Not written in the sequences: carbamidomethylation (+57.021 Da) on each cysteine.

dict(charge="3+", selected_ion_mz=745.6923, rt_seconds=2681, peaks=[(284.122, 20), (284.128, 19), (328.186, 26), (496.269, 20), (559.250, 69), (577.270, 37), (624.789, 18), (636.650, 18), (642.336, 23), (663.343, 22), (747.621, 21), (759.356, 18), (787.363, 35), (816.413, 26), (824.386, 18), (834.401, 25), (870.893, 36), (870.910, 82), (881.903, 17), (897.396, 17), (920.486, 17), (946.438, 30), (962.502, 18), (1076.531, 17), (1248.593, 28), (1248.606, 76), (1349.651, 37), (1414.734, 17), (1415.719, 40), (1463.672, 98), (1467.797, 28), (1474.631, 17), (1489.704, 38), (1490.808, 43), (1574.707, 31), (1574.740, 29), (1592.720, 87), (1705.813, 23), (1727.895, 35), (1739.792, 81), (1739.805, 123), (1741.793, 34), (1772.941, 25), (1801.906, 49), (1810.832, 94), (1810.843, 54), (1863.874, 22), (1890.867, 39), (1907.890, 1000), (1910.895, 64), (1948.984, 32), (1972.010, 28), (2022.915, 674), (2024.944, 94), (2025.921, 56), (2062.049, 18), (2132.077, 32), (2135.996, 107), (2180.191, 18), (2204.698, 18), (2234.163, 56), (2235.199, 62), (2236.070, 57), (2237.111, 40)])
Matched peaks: 577.270 is y4, 834.401 is y6 +KE, 1248.593 is y10, 1349.651 is y11 +T, 1592.720 is y13 +QD, 1739.792 is y14 +F, 1810.832 is y15 +A, 1907.890 is y16 +P, 2022.915 is y17 +D, 2135.996 is y18 +I, 328.186 is b3 +VID, 496.269 is b5 +PA, 559.250 is y4-H2O, 1574.707 is y13-H2O, 897.396 is y15-NH3²⁺, 1890.867 is y16-NH3, 284.122 is internal-DPA
Proposed peptide: VIDPAFQDTPMSVKEWEDK - almost certain, 99%
Elemental formula: C100H151N23O33S
Calculated mass: 2234.0565 Da
Share of listed intensity explained: 58%
Cleavages seen: 10 of 18
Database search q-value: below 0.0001
Neutral mass: 2234.055 Da

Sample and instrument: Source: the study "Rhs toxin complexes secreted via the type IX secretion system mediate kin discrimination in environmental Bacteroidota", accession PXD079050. Species sampled: Chryseobacterium nematophagum. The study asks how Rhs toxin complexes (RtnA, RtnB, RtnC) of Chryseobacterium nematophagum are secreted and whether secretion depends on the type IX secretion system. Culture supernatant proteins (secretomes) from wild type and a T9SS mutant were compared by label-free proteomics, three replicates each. The proteins had been digested by trypsin. Spectrometer: timsTOF HT.